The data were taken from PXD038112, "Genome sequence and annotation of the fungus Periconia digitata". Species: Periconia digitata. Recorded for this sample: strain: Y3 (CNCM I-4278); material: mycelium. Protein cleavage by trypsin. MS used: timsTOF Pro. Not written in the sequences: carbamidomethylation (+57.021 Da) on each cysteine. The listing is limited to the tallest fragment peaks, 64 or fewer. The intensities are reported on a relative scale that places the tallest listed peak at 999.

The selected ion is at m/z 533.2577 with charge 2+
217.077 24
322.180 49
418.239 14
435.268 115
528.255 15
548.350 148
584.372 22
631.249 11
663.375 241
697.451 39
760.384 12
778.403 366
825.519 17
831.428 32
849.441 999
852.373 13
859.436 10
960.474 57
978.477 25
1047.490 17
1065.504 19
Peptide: SEADDILFR
Probability correct: 99%
Chemical formula: C46H72N12O17
Calculated monoisotopic mass: 1064.5138 Da
Precursor error: -12.2 ppm
Intensity explained: 94%
Backbone bonds with an ion: 7 of 8
Protein match: FAD/NAD(P)-binding domain-containing protein (PDIGIT_LOCUS13731, A0A9W4XWA4)
Precursor neutral mass: 1064.501 Da
Order not shown by the fragments: F8-R9
What each peak is:
b2	217.077
y2	322.180
y3-NH3	418.239
y3	435.268
y4	548.350
b6	631.249
y5	663.375
y6-H2O	760.384
y6	778.403
y7-H2O	831.428
y7	849.441
y8-H2O	960.474
y8	978.477
prec	1065.504